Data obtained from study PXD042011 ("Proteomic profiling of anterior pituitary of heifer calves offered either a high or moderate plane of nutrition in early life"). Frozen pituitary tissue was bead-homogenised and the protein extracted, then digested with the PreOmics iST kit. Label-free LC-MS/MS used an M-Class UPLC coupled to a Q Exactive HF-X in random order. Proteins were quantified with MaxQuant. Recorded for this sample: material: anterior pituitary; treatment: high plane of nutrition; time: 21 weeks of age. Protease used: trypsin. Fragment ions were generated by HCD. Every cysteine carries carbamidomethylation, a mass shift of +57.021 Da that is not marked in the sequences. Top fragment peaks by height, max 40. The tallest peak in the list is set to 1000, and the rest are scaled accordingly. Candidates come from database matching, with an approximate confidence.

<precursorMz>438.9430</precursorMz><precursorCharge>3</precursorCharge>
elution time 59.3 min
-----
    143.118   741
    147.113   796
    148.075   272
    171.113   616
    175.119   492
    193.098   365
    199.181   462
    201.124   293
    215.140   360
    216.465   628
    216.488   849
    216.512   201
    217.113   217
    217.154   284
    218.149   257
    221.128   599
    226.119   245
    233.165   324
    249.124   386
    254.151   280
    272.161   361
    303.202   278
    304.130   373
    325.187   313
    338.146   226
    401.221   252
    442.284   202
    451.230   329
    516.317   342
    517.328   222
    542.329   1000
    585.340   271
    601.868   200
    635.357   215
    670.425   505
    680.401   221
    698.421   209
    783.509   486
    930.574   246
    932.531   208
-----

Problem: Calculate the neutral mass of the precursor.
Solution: Subtract 1.00728 from the m/z and multiply the result by 3: 1313.807 Da.

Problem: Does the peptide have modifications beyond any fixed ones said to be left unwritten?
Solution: No modifications to list.

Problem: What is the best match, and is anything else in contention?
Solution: LGLTFLKPQVAK
Probability correct: 99%

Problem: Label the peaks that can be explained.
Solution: y1 (147.113), y2 (218.149), y5 (542.329), y6 (670.425), y7 (783.509), y8 (930.574), y9^2 (516.317), b2 (171.113), y2-NH3 (201.124), a2 (143.118), GLT-H2O internal (254.151), GLT internal (272.161), PQV internal (325.187)

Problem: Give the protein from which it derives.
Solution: Tubulin-specific chaperone D (TBCD, Q28205), residues 311 to 322.